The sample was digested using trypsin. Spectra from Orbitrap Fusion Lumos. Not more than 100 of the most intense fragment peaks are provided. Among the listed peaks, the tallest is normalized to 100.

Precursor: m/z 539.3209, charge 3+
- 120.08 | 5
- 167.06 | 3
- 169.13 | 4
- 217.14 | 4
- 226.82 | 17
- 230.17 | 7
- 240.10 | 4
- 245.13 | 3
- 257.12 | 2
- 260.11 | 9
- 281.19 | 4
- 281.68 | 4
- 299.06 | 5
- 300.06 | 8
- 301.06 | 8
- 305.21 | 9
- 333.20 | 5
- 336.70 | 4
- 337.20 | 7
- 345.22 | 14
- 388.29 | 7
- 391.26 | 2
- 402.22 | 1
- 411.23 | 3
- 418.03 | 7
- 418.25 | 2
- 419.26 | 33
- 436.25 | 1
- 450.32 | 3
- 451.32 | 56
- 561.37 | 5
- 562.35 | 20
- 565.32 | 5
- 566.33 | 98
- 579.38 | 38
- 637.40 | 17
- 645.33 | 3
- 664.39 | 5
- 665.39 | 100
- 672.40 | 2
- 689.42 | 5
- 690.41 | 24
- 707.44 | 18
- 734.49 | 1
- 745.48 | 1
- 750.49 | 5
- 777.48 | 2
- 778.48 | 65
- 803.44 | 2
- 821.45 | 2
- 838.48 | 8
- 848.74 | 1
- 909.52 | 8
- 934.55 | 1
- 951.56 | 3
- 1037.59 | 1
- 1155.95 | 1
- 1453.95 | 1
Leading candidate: (tmtpro)-NFVLMQQK(tmtpro) [near certain]
Mods: a TMTpro tag on the N-terminus and a TMTpro tag on K8; Cleavages seen: 7 of 7; Measured neutral mass: 1614.941 Da; Order not fixed by the main ion series: none
Peak identities:
120.08	imm F
217.14	internal LM-CO
245.13	internal LM
257.12	internal QQ
260.11	internal MQ
281.68	y2-NH3++
305.21	intact tag
391.26	a1
411.23	y4-NH3++
419.26	b1
451.32	y1
561.37	y2-H2O
562.35	y2-NH3
566.33	b2
579.38	y2
637.40	a3
665.39	b3
689.42	y3-H2O
690.41	y3-NH3
707.44	y3
750.49	a4
778.48	b4
821.45	y4-NH3
838.48	y4
909.52	b5
951.56	y5